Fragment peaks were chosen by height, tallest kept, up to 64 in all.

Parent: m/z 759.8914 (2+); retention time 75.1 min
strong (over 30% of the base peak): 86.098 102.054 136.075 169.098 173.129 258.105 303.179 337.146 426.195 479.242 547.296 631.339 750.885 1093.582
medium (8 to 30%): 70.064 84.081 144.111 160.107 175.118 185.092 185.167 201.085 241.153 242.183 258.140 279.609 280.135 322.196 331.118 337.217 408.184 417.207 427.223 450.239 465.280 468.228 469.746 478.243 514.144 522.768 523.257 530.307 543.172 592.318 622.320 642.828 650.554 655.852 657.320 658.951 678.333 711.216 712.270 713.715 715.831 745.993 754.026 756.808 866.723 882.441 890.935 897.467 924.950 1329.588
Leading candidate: EGAPAPVSAFLSSASK, probability 45% or another sequence or form, probability 55%
Observed mass: 1517.768 Da
Fragment matches: y5 = 479.242, y6 +L = 592.318, y9 +SAF = 897.467, y11 +PV = 1093.582, y11++ = 547.296, y13++ +PA = 631.339, b3 +EGA = 258.105, b5 +PA = 426.195, b6 +P = 523.257, b7 +V = 622.320, b4-H2O = 337.146, b5-H2O = 408.184, a1 = 102.054, precursor-H2O++ = 750.885, imm. P = 70.064, imm. K-NH3 = 84.081, imm. L/I = 86.098

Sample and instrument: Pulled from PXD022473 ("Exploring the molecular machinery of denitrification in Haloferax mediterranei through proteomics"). Species of origin: Haloferax mediterranei ATCC 33500. Sample details: strain: R-4 (ATCC 33500); material: membrane fraction (detergent micelles); genotype: wild type; treatment: anaerobic with 50 mM nitrate (denitrifying); time: 6 days anaerobic incubation; medium: 20% salt water with 0.5% yeast extract; extract: Triton X-100 solubilised membrane proteins; method: reversed-phase peptide LC, positive ESI QTOF, Auto MS/MS. For digestion, trypsin was used. The fragments were produced by CID.